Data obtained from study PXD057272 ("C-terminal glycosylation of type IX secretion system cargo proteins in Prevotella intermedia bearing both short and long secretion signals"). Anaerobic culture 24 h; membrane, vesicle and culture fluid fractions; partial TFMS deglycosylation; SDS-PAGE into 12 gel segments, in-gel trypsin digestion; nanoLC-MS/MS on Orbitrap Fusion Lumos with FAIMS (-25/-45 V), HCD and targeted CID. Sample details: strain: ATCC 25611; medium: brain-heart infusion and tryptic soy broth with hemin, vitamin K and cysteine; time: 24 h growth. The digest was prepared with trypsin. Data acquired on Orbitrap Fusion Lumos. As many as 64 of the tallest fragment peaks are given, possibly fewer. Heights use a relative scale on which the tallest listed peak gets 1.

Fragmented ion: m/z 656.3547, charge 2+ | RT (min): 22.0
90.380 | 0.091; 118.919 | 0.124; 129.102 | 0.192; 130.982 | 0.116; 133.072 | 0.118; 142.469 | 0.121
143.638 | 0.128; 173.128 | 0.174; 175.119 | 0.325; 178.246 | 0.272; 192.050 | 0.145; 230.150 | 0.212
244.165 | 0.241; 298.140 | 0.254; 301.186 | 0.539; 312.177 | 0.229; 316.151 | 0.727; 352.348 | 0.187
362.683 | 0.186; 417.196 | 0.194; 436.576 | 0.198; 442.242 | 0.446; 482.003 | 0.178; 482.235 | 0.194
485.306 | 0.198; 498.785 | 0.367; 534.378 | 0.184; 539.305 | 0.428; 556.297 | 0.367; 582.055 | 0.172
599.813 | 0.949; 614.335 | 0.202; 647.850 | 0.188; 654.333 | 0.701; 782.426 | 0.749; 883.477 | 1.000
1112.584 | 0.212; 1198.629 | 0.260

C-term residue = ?
R = arginine.

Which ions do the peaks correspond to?
m/z 175.119: y1 +R
m/z 312.177: y2 +H
m/z 539.305: y4 +NI
m/z 654.333: y5 +D
m/z 782.426: y6 +K
m/z 883.477: y7 +T
m/z 442.242: y7++
m/z 498.785: y8++ +L
m/z 556.297: y9++ +D
m/z 1198.629: y10 +S
m/z 599.813: y10++
m/z 316.151: b3 +ISD
m/z 298.140: b3-H2O
m/z 173.128: a2
m/z 230.150: internal-TK
m/z 417.196: internal-SDLT

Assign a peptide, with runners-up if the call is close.
ISDLTKDNIHR (prob. 99%)